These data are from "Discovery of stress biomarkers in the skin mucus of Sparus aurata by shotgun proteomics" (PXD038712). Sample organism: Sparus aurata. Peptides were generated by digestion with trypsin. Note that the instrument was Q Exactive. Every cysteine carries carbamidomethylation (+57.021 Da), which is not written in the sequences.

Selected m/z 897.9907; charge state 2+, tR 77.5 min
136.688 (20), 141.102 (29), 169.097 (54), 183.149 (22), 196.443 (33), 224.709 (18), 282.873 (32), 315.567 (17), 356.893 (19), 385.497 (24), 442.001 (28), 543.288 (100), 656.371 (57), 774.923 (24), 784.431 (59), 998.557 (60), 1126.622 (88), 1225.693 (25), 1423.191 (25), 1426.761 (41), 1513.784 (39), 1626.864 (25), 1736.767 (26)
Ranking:
1) APISNSVQTIQLPSSPR: very strong, 99%
Formula: C77H131N23O26
Theoretical neutral mass: 1793.9636 Da
Intensity explained: 67%
Backbone bonds with an ion: 9 of 16
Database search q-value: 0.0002
Organism: Sparus aurata
Observed mass: 1793.967 Da
Peak annotations:
141.102: a2
169.097: b2
543.288: y5
656.371: y6
784.431: y7
998.557: y9
1126.622: y10
1225.693: y11
1426.761: y13
1513.784: y14
1626.864: y15